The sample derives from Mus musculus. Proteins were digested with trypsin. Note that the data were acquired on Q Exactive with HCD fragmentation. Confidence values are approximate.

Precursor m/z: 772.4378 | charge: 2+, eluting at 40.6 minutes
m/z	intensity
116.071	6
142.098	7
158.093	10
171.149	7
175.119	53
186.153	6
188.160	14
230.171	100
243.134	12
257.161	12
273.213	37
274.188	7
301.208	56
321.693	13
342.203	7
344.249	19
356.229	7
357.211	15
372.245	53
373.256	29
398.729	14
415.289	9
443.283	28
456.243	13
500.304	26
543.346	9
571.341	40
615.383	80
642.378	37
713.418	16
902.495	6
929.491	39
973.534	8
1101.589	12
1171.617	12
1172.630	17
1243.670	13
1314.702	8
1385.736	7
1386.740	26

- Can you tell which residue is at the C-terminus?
  Residue: arginine (R).

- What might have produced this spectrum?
  1. (+229.16)-AAAGAAATDLEVVR (confident, 99%)

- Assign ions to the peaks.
  * 230.171 = cleaved tag
* 615.383 = y5
* 301.208 = b1
* 372.245 = b2
* 175.119 = y1
* 571.341 = b5
* 929.491 = b9
* 642.378 = b6
* 273.213 = a1
* 373.256 = y3
* 443.283 = b3
* 500.304 = b4
* 344.249 = a2
* 1172.630 = y12
* 713.418 = b7
* 1243.670 = y13
* 1171.617 = b11
* 1101.589 = y11
* 243.134 = int. LE
* 257.161 = y2-NH3
* 158.093 = y1-NH3
* 543.346 = a5
* 415.289 = a3
* 973.534 = y9
* 342.203 = int. LEV
* 274.188 = y2
* 356.229 = y3-NH3
* 902.495 = y8

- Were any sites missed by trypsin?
  No.

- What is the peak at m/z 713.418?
  The signal at m/z 713.418 corresponds to b7, namely the first 7 residues (AAAGAAA), charge 1+.

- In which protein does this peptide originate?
  GPI-anchor transamidase component PIGS (Pigs, Q6PD26), residues 2 to 15.

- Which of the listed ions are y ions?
  y1, y2, y3, y5, y8, y9, y11, y12 and y13.